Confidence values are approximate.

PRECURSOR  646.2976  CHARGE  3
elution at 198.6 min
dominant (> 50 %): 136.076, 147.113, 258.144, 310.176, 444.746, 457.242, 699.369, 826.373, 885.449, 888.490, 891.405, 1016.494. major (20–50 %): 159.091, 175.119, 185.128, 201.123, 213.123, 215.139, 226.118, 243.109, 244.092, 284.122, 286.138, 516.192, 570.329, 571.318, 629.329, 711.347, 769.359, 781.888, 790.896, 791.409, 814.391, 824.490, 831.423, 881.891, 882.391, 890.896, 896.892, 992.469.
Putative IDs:
- [Carbamidomethyl]-VEDDYNKMWEIFYK	80%
Measured neutral mass: 1935.871 Da
What each peak is:
m/z 136.076: imm Y
m/z 147.113: y1
m/z 159.091: imm W
m/z 258.144: a2
m/z 286.138: b2
m/z 310.176: y2
m/z 457.242: y3
m/z 516.192: b4
m/z 570.329: y4
m/z 699.369: y5
m/z 711.347: y10²⁺
m/z 826.373: y12²⁺
m/z 881.891: y13-H2O²⁺
m/z 882.391: y13-NH3²⁺
m/z 885.449: y6
m/z 890.896: y13²⁺
m/z 891.405: y13²⁺ isotope
m/z 1016.494: y7

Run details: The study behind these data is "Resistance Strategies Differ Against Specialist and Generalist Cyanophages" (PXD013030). Experimental condition: organism: Synechococcus; treatment: cyanophage infection. Protease for the digest: trypsin. These are HCD spectra acquired on Q Exactive.